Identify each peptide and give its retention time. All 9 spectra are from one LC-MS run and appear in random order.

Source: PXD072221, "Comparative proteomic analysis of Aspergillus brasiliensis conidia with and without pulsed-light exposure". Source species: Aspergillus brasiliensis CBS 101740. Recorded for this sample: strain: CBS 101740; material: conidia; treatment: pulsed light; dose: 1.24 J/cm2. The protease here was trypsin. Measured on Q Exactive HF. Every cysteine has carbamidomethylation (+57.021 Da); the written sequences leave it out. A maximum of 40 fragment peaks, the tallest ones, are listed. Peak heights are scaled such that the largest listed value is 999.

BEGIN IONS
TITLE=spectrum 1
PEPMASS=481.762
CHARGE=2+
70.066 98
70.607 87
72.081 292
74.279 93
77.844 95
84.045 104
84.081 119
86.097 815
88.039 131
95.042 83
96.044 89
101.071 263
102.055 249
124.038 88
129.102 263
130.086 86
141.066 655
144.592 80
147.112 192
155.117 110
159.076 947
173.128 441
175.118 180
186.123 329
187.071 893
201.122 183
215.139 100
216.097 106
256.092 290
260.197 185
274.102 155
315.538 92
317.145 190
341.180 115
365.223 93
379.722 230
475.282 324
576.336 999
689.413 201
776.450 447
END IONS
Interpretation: GESITSQLK
Match confidence: 99%
Fragment annotation: y1 147.112; y2 260.197; y4 475.282; y5 576.336; y6 689.413; y7 776.450; b2 187.071; b3 274.102; y1-H2O 129.102; y1-NH3 130.086; y7-H2O^2 379.722; b3-H2O 256.092; a2 159.076; internal SI-CO 173.128; internal SI 201.122; internal IT 215.139; internal SQ 216.097; internal TSQ 317.145; immonium E-H2O 84.045; immonium K-NH3 84.081; immonium L/I 86.097; immonium Q 101.071; immonium E 102.055
Elution time: 23.0 minutes

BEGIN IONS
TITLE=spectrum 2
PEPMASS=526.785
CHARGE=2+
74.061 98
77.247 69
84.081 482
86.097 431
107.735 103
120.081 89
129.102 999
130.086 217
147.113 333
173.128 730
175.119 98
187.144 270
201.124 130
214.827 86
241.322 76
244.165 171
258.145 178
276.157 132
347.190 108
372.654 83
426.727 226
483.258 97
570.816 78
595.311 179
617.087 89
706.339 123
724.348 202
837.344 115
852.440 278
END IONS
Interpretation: SLKETFAEK
Match confidence: 99%
Fragment annotation: y1 147.113; y2 276.157; y3 347.190; y5 595.311; y6 724.348; y7 852.440; y7^2 426.727; b2 201.124; y1-H2O 129.102; y1-NH3 130.086; y2-H2O 258.145; y6-H2O 706.339; a2 173.128; immonium T 74.061; immonium K-NH3 84.081; immonium L/I 86.097; immonium F 120.081
Elution time: 14.4 minutes

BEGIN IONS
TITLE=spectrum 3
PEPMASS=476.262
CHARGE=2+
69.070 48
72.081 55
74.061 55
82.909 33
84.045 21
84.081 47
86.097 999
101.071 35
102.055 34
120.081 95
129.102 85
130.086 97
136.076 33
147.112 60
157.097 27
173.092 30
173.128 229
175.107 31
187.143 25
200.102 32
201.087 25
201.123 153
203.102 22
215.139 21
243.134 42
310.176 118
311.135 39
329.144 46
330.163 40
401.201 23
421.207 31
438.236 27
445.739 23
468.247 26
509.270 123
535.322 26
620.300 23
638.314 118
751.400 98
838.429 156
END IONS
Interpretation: ISIEAQYK
Match confidence: 99%
Fragment annotation: y1 147.112; y2 310.176; y3 438.236; y4 509.270; y5 638.314; y6 751.400; y7 838.429; b2 201.123; y1-H2O 129.102; y1-NH3 130.086; y3-NH3 421.207; y5-H2O 620.300; a2 173.128; internal EA-CO 173.092; internal AQ 200.102; internal EA 201.087; internal IE-CO 215.139; internal IE 243.134; internal EAQ-H2O 311.135; internal EAQ 329.144; internal SIE 330.163; internal SIEA 401.201; immonium E-H2O 84.045; immonium K-NH3 84.081; immonium L/I 86.097; immonium Q 101.071; immonium E 102.055; immonium Y 136.076
Elution time: 28.5 minutes

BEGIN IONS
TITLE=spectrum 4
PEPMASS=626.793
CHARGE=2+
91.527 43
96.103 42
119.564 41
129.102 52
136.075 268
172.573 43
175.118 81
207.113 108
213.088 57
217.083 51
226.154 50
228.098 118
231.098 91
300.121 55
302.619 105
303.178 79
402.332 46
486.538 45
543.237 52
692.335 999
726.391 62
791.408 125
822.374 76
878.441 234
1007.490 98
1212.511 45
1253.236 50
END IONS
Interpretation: GSTESVPYEGAR
Match confidence: 99%
Fragment annotation: y1 175.118; y3 303.178; y6 692.335; y7 791.408; y8 878.441; y9 1007.490; b3-H2O 228.098; b6-H2O 543.237; internal TE-H2O 213.088; internal ES 217.083; internal TE 231.098; immonium Y 136.075
Elution time: 20.6 minutes

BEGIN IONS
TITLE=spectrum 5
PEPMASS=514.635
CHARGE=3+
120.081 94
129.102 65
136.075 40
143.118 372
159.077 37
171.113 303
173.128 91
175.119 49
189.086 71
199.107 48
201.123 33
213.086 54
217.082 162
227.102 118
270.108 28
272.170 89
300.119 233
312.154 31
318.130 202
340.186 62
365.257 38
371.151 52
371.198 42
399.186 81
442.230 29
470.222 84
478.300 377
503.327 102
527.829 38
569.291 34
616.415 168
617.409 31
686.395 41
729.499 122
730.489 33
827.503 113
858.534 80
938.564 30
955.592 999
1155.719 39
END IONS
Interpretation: VASETVPEILSLRK
Match confidence: 99%
Fragment annotation: y4 503.327; y5 616.415; y6 729.499; y6^2 365.257; y7 858.534; y8 955.592; y8^2 478.300; y9^2 527.829; y10 1155.719; y12^2 686.395; b2 171.113; y1-H2O 129.102; y8-NH3 938.564; b5-H2O 470.222; b6-H2O 569.291; a2 143.118; internal AS 159.077; internal TV-CO 173.128; internal SE-CO 189.086; internal PE-CO 199.107; internal TV 201.123; internal SE 217.082; internal PE 227.102; internal SET-H2O 300.119; internal SET 318.130; internal PEI 340.186
Elution time: 49.3 minutes

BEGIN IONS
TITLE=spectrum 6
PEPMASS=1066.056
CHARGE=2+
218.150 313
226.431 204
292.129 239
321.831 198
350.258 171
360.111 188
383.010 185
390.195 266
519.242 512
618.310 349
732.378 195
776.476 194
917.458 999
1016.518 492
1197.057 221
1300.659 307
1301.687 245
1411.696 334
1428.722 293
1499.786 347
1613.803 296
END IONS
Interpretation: FGSILNAQGNLVGELVEGDAK
Match confidence: 99%
Fragment annotation: y2 218.150; y4 390.195; y5 519.242; y6 618.310; y9 917.458; y10 1016.518; y13 1300.659; y14 1428.722; y15 1499.786; y16 1613.803; b3 292.129; y14-NH3 1411.696
Elution time: 81.3 minutes

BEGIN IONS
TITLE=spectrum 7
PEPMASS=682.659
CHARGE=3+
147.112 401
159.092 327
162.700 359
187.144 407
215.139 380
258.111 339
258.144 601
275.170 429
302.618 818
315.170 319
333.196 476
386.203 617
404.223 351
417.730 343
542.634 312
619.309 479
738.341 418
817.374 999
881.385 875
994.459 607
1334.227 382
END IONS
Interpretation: LTNDFFTNVLDM[Oxidation]NTAWK
Match confidence: 99%
Fragment annotation: y1 147.112; y2 333.196; y3 404.223; y5 619.309; y7 881.385; y8 994.459; b2 215.139; b6 738.341; a2 187.144; immonium W 159.092
Elution time: 82.5 minutes

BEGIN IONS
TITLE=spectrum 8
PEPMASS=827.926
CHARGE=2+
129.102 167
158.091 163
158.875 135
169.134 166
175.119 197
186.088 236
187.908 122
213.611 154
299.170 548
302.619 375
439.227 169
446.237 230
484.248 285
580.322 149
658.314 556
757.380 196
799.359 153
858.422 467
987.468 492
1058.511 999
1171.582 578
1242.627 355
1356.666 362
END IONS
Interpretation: NALNALAETVPDAAER
Match confidence: 99%
Fragment annotation: y1 175.119; y4 446.237; y6 658.314; y7 757.380; y8 858.422; y9 987.468; y10 1058.511; y11 1171.582; y12 1242.627; y13 1356.666; b2 186.088; b3 299.170; b5 484.248; a2 158.091
Elution time: 59.4 minutes

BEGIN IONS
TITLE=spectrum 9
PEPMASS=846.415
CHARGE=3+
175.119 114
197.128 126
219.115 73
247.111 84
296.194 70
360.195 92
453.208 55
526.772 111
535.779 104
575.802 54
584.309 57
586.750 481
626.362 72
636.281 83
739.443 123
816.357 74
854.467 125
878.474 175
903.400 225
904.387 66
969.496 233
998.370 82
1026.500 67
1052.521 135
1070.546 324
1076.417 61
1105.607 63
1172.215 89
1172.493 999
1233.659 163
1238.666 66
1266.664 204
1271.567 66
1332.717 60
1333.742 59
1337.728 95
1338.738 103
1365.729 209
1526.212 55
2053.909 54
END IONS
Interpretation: RVLEQLDDTPVVPGDSPHEYDR
Match confidence: 99%
Fragment annotation: y1 175.119; y3 453.208; y6 816.357; y7 903.400; y10 1172.493; y10^2 586.750; y11 1271.567; y11^2 636.281; b5 626.362; b6 739.443; b7 854.467; b8 969.496; b9 1070.546; b9^2 535.779; b10^2 584.309; b11 1266.664; b12 1365.729; b9-H2O 1052.521; b9-H2O^2 526.772; a11 1238.666; internal PV 197.128; internal PVV 296.194
Elution time: 43.4 minutes